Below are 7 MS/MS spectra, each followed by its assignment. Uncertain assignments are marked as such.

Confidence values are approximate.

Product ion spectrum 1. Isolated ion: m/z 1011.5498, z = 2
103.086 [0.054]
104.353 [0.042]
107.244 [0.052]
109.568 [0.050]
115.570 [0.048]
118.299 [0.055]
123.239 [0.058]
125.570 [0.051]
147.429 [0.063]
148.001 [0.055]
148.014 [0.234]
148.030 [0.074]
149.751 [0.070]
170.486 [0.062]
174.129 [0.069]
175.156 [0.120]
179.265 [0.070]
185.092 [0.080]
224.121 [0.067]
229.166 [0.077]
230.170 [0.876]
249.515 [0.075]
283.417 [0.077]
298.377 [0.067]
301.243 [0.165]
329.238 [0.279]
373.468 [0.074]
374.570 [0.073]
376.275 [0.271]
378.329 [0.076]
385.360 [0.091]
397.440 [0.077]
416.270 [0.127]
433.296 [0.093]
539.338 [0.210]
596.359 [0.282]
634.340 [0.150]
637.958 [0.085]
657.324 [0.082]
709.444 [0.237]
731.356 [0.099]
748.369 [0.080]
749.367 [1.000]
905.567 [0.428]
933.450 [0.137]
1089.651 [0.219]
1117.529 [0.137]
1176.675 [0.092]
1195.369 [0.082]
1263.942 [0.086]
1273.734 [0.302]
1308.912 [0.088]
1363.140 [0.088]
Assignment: (+229.16)-VSW(+31.99)DPSPSPVLGYK(+229.16) (probable)
Calculated mass: 2021.0875 Da; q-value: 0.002; Protein match: Collagen alpha-1(XII) chain (Col12a1, Q60847); Measured neutral mass: 2021.085 Da
Fragment annotation:
103.086 [0.054] ?
104.353 [0.042] ?
107.244 [0.052] ?
109.568 [0.050] ?
115.570 [0.048] ?
118.299 [0.055] ?
123.239 [0.058] ?
125.570 [0.051] ?
147.429 [0.063] ?
148.001 [0.055] ?
148.014 [0.234] ?
148.030 [0.074] ?
149.751 [0.070] ?
170.486 [0.062] ?
174.129 [0.069] ?
175.156 [0.120] ?
179.265 [0.070] ?
185.092 [0.080] internal-PS
224.121 [0.067] ?
229.166 [0.077] ?
230.170 [0.876] intact tag
249.515 [0.075] ?
283.417 [0.077] ?
298.377 [0.067] ?
301.243 [0.165] a1
329.238 [0.279] b1
373.468 [0.074] ?
374.570 [0.073] ?
376.275 [0.271] y1
378.329 [0.076] ?
385.360 [0.091] ?
397.440 [0.077] ?
416.270 [0.127] b2
433.296 [0.093] ?
539.338 [0.210] y2
596.359 [0.282] y3
634.340 [0.150] b3
637.958 [0.085] ?
657.324 [0.082] ?
709.444 [0.237] y4
731.356 [0.099] b4-H2O
748.369 [0.080] ?
749.367 [1.000] b4
905.567 [0.428] y6
933.450 [0.137] b6
1089.651 [0.219] y8
1117.529 [0.137] b8
1176.675 [0.092] y9
1195.369 [0.082] ?
1263.942 [0.086] ?
1273.734 [0.302] y10
1308.912 [0.088] ?
1363.140 [0.088] ?

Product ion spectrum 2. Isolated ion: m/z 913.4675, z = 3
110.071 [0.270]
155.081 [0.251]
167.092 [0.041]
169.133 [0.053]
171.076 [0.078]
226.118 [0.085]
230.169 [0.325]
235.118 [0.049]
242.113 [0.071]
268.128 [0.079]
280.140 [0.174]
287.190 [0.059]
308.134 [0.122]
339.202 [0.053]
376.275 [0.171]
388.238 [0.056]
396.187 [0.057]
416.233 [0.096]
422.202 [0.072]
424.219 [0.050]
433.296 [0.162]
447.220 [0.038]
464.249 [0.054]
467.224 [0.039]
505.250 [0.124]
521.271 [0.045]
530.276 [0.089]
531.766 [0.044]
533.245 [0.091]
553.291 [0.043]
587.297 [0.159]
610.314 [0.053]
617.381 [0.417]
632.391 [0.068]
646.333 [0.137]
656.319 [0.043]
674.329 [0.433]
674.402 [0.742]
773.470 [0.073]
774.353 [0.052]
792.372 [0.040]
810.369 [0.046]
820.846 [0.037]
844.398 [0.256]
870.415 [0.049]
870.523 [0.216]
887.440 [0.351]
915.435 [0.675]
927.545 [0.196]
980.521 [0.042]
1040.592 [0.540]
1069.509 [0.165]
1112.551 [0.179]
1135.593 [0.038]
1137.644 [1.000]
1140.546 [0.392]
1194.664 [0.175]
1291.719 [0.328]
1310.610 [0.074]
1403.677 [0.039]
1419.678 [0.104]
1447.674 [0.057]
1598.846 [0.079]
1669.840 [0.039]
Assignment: (+229.16)-GENGSP(+15.99)GAPGAP(+15.99)GHPGPP(+15.99)GPVGPSGK(+229.16) (favoured)
Measured neutral mass: 2737.381 Da
Fragment annotation:
110.071 [0.270] immonium H
155.081 [0.251] internal-PG
167.092 [0.041] ?
169.133 [0.053] ?
171.076 [0.078] internal-P(+15.99)G
226.118 [0.085] internal-GAP
230.169 [0.325] intact tag
235.118 [0.049] internal-HP
242.113 [0.071] internal-P(+15.99)GA
268.128 [0.079] internal-GPP(+15.99)
280.140 [0.174] ?
287.190 [0.059] b1
308.134 [0.122] internal-P(+15.99)GH
339.202 [0.053] ?
376.275 [0.171] y1
388.238 [0.056] a2
396.187 [0.057] internal-P(+15.99)GAPG
416.233 [0.096] b2
422.202 [0.072] internal-PGPP(+15.99)G
424.219 [0.050] internal-P(+15.99)GPVG
433.296 [0.162] y2
447.220 [0.038] ?
464.249 [0.054] internal-PP(+15.99)GPV
467.224 [0.039] internal-P(+15.99)GAPGA
505.250 [0.124] ?
521.271 [0.045] internal-PP(+15.99)GPVG
530.276 [0.089] b3
531.766 [0.044] ?
533.245 [0.091] internal-PGAP(+15.99)GH
553.291 [0.043] ?
587.297 [0.159] b4
610.314 [0.053] ?
617.381 [0.417] y4
632.391 [0.068] ?
646.333 [0.137] a5
656.319 [0.043] b5-H2O
674.329 [0.433] b5
674.402 [0.742] y5
773.470 [0.073] y6
774.353 [0.052] ?
792.372 [0.040] b16-H2O^2+
810.369 [0.046] ?
820.846 [0.037] ?
844.398 [0.256] b7
870.415 [0.049] ?
870.523 [0.216] y7
887.440 [0.351] a8
915.435 [0.675] b8
927.545 [0.196] y8
980.521 [0.042] ?
1040.592 [0.540] y9
1069.509 [0.165] b10
1112.551 [0.179] a11
1135.593 [0.038] ?
1137.644 [1.000] y10
1140.546 [0.392] b11
1194.664 [0.175] y11
1291.719 [0.328] y12
1310.610 [0.074] b13
1403.677 [0.039] ?
1419.678 [0.104] a14
1447.674 [0.057] b14
1598.846 [0.079] y15
1669.840 [0.039] ?

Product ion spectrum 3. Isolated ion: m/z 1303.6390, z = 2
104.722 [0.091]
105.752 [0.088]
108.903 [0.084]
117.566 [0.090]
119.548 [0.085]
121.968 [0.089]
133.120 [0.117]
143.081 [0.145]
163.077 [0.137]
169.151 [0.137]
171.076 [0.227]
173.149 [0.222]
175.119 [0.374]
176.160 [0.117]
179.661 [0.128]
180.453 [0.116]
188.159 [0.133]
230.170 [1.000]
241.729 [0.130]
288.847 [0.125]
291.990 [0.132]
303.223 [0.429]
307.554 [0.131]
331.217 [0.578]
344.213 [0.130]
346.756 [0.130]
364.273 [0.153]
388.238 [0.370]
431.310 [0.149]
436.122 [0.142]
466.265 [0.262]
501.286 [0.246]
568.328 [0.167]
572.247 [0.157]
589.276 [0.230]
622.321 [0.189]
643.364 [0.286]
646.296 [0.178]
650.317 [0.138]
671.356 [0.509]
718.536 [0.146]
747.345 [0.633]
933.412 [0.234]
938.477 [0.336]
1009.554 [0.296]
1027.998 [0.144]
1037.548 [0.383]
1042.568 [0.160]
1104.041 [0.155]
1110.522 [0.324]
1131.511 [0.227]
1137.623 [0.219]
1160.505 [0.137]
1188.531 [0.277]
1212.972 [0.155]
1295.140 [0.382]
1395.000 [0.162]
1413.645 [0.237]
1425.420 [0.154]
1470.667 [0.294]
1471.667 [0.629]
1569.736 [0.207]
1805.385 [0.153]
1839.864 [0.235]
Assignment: (+229.16)-TGP(+15.99)P(+15.99)GPP(+15.99)GVVGPQGPTGETGPMGER (favoured)
Measured neutral mass: 2605.263 Da
Fragment annotation:
104.722 [0.091] ?
105.752 [0.088] ?
108.903 [0.084] ?
117.566 [0.090] ?
119.548 [0.085] ?
121.968 [0.089] ?
133.120 [0.117] ?
143.081 [0.145] internal-GP(+15.99)-CO
163.077 [0.137] ?
169.151 [0.137] ?
171.076 [0.227] internal-GP(+15.99)
173.149 [0.222] ?
175.119 [0.374] y1
176.160 [0.117] ?
179.661 [0.128] ?
180.453 [0.116] ?
188.159 [0.133] ?
230.170 [1.000] intact tag
241.729 [0.130] ?
288.847 [0.125] ?
291.990 [0.132] ?
303.223 [0.429] a1
307.554 [0.131] ?
331.217 [0.578] b1
344.213 [0.130] ?
346.756 [0.130] ?
364.273 [0.153] ?
388.238 [0.370] b2
431.310 [0.149] ?
436.122 [0.142] ?
466.265 [0.262] internal-PP(+15.99)GVV
501.286 [0.246] b3
568.328 [0.167] ?
572.247 [0.157] y5-NH3
589.276 [0.230] y5
622.321 [0.189] ?
643.364 [0.286] a5
646.296 [0.178] y6
650.317 [0.138] ?
671.356 [0.509] b5
718.536 [0.146] ?
747.345 [0.633] y7
933.412 [0.234] y9
938.477 [0.336] b8
1009.554 [0.296] a9
1027.998 [0.144] ?
1037.548 [0.383] b9
1042.568 [0.160] ?
1104.041 [0.155] ?
1110.522 [0.324] ?
1131.511 [0.227] y11
1137.623 [0.219] ?
1160.505 [0.137] ?
1188.531 [0.277] y12
1212.972 [0.155] ?
1295.140 [0.382] precursor-NH3^2+
1395.000 [0.162] ?
1413.645 [0.237] y14
1425.420 [0.154] ?
1470.667 [0.294] y15
1471.667 [0.629] ?
1569.736 [0.207] y16
1805.385 [0.153] ?
1839.864 [0.235] ?

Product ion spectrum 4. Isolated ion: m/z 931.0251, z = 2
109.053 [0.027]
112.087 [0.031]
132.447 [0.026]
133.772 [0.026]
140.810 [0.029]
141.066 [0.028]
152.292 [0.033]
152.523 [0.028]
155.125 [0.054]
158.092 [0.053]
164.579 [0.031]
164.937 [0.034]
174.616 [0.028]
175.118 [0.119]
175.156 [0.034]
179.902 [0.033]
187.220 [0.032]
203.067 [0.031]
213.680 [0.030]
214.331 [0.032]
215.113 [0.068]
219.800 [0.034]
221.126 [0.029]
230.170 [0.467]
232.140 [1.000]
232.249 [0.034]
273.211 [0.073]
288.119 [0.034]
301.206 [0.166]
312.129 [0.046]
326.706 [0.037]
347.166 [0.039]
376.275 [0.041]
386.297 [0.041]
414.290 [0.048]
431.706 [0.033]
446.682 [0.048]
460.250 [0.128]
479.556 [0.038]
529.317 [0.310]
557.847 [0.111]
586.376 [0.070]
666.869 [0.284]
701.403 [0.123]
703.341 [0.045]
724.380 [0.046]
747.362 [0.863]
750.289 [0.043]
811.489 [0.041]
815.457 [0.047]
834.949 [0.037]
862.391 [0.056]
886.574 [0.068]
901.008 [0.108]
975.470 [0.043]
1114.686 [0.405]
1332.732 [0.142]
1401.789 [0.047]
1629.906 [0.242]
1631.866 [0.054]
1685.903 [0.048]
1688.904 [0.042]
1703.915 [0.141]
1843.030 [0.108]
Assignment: (+229.16)-ALDK(+229.16)LDGTEIN(+0.98)GR (secure)
Calculated mass: 1860.0358 Da; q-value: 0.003; Protein match: Serine/arginine-rich splicing factor 6 (Srsf6, Q3TWW8); Measured neutral mass: 1860.036 Da
Fragment annotation:
109.053 [0.027] ?
112.087 [0.031] immonium R-NH3
132.447 [0.026] ?
133.772 [0.026] ?
140.810 [0.029] ?
141.066 [0.028] ?
152.292 [0.033] ?
152.523 [0.028] ?
155.125 [0.054] ?
158.092 [0.053] y1-NH3
164.579 [0.031] ?
164.937 [0.034] ?
174.616 [0.028] ?
175.118 [0.119] y1
175.156 [0.034] ?
179.902 [0.033] ?
187.220 [0.032] ?
203.067 [0.031] ?
213.680 [0.030] ?
214.331 [0.032] ?
215.113 [0.068] y2-NH3
219.800 [0.034] ?
221.126 [0.029] ?
230.170 [0.467] intact tag
232.140 [1.000] y2
232.249 [0.034] ?
273.211 [0.073] a1
288.119 [0.034] internal-GTE
301.206 [0.166] b1
312.129 [0.046] ?
326.706 [0.037] ?
347.166 [0.039] y3
376.275 [0.041] ?
386.297 [0.041] a2
414.290 [0.048] b2
431.706 [0.033] ?
446.682 [0.048] ?
460.250 [0.128] y4
479.556 [0.038] ?
529.317 [0.310] b3
557.847 [0.111] b6^2+
586.376 [0.070] internal-LDK(+229.16)
666.869 [0.284] y10^2+
701.403 [0.123] b9^2+
703.341 [0.045] ?
724.380 [0.046] y11^2+
747.362 [0.863] y7
750.289 [0.043] ?
811.489 [0.041] ?
815.457 [0.047] b11^2+
834.949 [0.037] ?
862.391 [0.056] y8
886.574 [0.068] b4
901.008 [0.108] ?
975.470 [0.043] y9
1114.686 [0.405] b6
1332.732 [0.142] y10
1401.789 [0.047] b9
1629.906 [0.242] b11
1631.866 [0.054] ?
1685.903 [0.048] ?
1688.904 [0.042] ?
1703.915 [0.141] ?
1843.030 [0.108] ?

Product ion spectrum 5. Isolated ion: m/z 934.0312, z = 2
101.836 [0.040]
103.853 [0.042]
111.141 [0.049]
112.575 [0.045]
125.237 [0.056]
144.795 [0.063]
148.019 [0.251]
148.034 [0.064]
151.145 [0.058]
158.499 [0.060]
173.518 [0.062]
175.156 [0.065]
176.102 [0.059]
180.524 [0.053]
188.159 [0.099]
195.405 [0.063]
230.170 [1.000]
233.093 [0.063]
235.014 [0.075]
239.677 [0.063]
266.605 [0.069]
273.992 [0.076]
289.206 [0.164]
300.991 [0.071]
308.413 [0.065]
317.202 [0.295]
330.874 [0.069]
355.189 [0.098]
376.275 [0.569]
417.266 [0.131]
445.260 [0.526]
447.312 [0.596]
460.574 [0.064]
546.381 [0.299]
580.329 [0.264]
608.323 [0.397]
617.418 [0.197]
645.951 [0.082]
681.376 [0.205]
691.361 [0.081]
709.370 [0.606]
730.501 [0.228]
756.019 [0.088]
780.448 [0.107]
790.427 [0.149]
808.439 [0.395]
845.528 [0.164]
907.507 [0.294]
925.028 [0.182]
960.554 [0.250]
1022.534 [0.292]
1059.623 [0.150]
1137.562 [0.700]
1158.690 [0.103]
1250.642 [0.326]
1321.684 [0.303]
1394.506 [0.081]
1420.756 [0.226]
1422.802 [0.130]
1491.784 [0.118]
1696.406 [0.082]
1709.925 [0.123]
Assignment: (+229.16)-SQYTVVDDIAVAK(+229.16) (secure)
Calculated mass: 1866.0504 Da; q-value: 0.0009; Protein match: Alcohol dehydrogenase 1 (Adh1, P00329); Measured neutral mass: 1866.048 Da
Fragment annotation:
101.836 [0.040] ?
103.853 [0.042] ?
111.141 [0.049] ?
112.575 [0.045] ?
125.237 [0.056] ?
144.795 [0.063] ?
148.019 [0.251] ?
148.034 [0.064] ?
151.145 [0.058] ?
158.499 [0.060] ?
173.518 [0.062] ?
175.156 [0.065] ?
176.102 [0.059] ?
180.524 [0.053] ?
188.159 [0.099] ?
195.405 [0.063] ?
230.170 [1.000] intact tag
233.093 [0.063] ?
235.014 [0.075] ?
239.677 [0.063] ?
266.605 [0.069] ?
273.992 [0.076] ?
289.206 [0.164] a1
300.991 [0.071] ?
308.413 [0.065] ?
317.202 [0.295] b1
330.874 [0.069] ?
355.189 [0.098] ?
376.275 [0.569] y1
417.266 [0.131] a2
445.260 [0.526] b2
447.312 [0.596] y2
460.574 [0.064] ?
546.381 [0.299] y3
580.329 [0.264] a3
608.323 [0.397] b3
617.418 [0.197] y4
645.951 [0.082] ?
681.376 [0.205] a4
691.361 [0.081] b4-H2O
709.370 [0.606] b4
730.501 [0.228] y5
756.019 [0.088] ?
780.448 [0.107] a5
790.427 [0.149] b5-H2O
808.439 [0.395] b5
845.528 [0.164] y6
907.507 [0.294] b6
925.028 [0.182] precursor-H2O^2+
960.554 [0.250] y7
1022.534 [0.292] b7
1059.623 [0.150] y8
1137.562 [0.700] b8
1158.690 [0.103] y9
1250.642 [0.326] b9
1321.684 [0.303] b10
1394.506 [0.081] ?
1420.756 [0.226] b11
1422.802 [0.130] y11
1491.784 [0.118] b12
1696.406 [0.082] ?
1709.925 [0.123] ?

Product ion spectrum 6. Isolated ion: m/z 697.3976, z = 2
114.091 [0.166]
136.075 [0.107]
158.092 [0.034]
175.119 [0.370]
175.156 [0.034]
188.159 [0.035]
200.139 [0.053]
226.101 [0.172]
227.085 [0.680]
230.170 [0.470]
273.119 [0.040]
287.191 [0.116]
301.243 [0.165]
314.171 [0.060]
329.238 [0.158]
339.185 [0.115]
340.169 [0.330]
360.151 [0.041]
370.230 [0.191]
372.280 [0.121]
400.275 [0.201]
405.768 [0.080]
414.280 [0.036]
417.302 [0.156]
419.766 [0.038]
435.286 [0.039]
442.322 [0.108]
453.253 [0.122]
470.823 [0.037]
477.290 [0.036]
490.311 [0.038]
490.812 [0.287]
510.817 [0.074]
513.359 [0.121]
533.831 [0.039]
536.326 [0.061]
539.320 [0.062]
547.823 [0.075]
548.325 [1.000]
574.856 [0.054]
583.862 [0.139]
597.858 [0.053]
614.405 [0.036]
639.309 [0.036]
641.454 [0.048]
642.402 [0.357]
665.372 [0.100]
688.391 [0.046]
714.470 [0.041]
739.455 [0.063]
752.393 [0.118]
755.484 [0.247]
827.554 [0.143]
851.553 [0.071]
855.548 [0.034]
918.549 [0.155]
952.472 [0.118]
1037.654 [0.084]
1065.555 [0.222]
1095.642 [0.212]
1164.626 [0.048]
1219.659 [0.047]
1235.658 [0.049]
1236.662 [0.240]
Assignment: (+229.16)-VLAELYVSDR (secure)
Calculated mass: 1392.7816 Da; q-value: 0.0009; Protein match: Asparagine--tRNA ligase, cytoplasmic (Nars1, Q8BP47); Measured neutral mass: 1392.781 Da
Fragment annotation:
114.091 [0.166] ?
136.075 [0.107] immonium Y
158.092 [0.034] y1-NH3
175.119 [0.370] y1
175.156 [0.034] ?
188.159 [0.035] ?
200.139 [0.053] ?
226.101 [0.172] ?
227.085 [0.680] ?
230.170 [0.470] intact tag
273.119 [0.040] y2-NH3
287.191 [0.116] ?
301.243 [0.165] a1
314.171 [0.060] internal-LAE
329.238 [0.158] b1
339.185 [0.115] ?
340.169 [0.330] ?
360.151 [0.041] y3-NH3
370.230 [0.191] ?
372.280 [0.121] ?
400.275 [0.201] ?
405.768 [0.080] ?
414.280 [0.036] ?
417.302 [0.156] ?
419.766 [0.038] ?
435.286 [0.039] ?
442.322 [0.108] b2
453.253 [0.122] ?
470.823 [0.037] ?
477.290 [0.036] ?
490.311 [0.038] ?
490.812 [0.287] ?
510.817 [0.074] ?
513.359 [0.121] b3
533.831 [0.039] ?
536.326 [0.061] ?
539.320 [0.062] ?
547.823 [0.075] ?
548.325 [1.000] ?
574.856 [0.054] ?
583.862 [0.139] ?
597.858 [0.053] ?
614.405 [0.036] a4
639.309 [0.036] y5
641.454 [0.048] ?
642.402 [0.357] b4
665.372 [0.100] ?
688.391 [0.046] precursor-H2O^2+
714.470 [0.041] ?
739.455 [0.063] ?
752.393 [0.118] y6
755.484 [0.247] b5
827.554 [0.143] ?
851.553 [0.071] ?
855.548 [0.034] ?
918.549 [0.155] b6
952.472 [0.118] y8
1037.654 [0.084] ?
1065.555 [0.222] y9
1095.642 [0.212] ?
1164.626 [0.048] ?
1219.659 [0.047] ?
1235.658 [0.049] ?
1236.662 [0.240] ?

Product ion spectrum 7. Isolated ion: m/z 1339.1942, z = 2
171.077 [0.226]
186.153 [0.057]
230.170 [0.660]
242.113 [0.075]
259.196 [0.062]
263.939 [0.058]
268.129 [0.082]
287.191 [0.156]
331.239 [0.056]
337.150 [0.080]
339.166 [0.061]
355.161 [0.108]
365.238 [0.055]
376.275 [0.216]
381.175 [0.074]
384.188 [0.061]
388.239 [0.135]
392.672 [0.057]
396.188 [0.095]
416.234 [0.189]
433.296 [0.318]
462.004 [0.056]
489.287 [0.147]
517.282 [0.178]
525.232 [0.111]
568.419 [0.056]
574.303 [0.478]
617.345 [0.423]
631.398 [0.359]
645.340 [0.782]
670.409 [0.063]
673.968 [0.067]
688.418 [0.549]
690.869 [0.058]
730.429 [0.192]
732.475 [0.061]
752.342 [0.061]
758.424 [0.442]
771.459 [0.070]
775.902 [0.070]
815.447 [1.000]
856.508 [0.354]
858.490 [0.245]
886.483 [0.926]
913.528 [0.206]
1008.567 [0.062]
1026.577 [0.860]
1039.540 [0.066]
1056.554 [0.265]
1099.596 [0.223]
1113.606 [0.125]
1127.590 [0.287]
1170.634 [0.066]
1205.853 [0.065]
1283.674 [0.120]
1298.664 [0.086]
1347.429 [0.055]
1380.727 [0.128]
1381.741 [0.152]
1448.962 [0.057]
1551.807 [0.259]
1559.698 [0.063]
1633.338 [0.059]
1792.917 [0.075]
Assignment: (+229.16)-GETGALGAP(+15.99)GAP(+15.99)GPP(+15.99)GSP(+15.99)GPAGPTGK(+229.16) (favoured)
Measured neutral mass: 2676.374 Da
Fragment annotation:
171.077 [0.226] internal-P(+15.99)G
186.153 [0.057] ?
230.170 [0.660] intact tag
242.113 [0.075] internal-GAP(+15.99)
259.196 [0.062] a1
263.939 [0.058] ?
268.129 [0.082] internal-P(+15.99)GP
287.191 [0.156] b1
331.239 [0.056] ?
337.150 [0.080] ?
339.166 [0.061] internal-AP(+15.99)GP
355.161 [0.108] internal-P(+15.99)GAP(+15.99)
365.238 [0.055] ?
376.275 [0.216] y1
381.175 [0.074] internal-P(+15.99)GPP(+15.99)
384.188 [0.061] ?
388.239 [0.135] a2
392.672 [0.057] ?
396.188 [0.095] internal-P(+15.99)GPAG
416.234 [0.189] b2
433.296 [0.318] y2
462.004 [0.056] ?
489.287 [0.147] a3
517.282 [0.178] b3
525.232 [0.111] internal-P(+15.99)GPP(+15.99)GS
568.419 [0.056] ?
574.303 [0.478] b4
617.345 [0.423] a5
631.398 [0.359] y4
645.340 [0.782] b5
670.409 [0.063] y5-H2O
673.968 [0.067] ?
688.418 [0.549] y5
690.869 [0.058] y13^2+
730.429 [0.192] a6
732.475 [0.061] ?
752.342 [0.061] ?
758.424 [0.442] b6
771.459 [0.070] ?
775.902 [0.070] y15^2+
815.447 [1.000] b7
856.508 [0.354] y7
858.490 [0.245] a8
886.483 [0.926] b8
913.528 [0.206] y8
1008.567 [0.062] y9-H2O
1026.577 [0.860] y9
1039.540 [0.066] ?
1056.554 [0.265] b10
1099.596 [0.223] a11
1113.606 [0.125] y10
1127.590 [0.287] b11
1170.634 [0.066] y11
1205.853 [0.065] ?
1283.674 [0.120] y12
1298.664 [0.086] ?
1347.429 [0.055] ?
1380.727 [0.128] y13
1381.741 [0.152] y13 isotope
1448.962 [0.057] ?
1551.807 [0.259] ?
1559.698 [0.063] ?
1633.338 [0.059] ?
1792.917 [0.075] ?

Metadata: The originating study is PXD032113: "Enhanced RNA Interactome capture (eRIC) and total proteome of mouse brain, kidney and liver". Sampled organism(s): Mus musculus. Organ cryosections UV-crosslinked (254 nm) or not, lysed, poly(A) RNPs captured on LNA2.T beads and RNase-eluted; SP3 digestion, TMT10plex labelling, high-pH fractionation; nano-LC C18 on Orbitrap Fusion Lumos, positive DDA. Digestion of the proteins employed trypsin. The mass spectrometer was Orbitrap Fusion Lumos.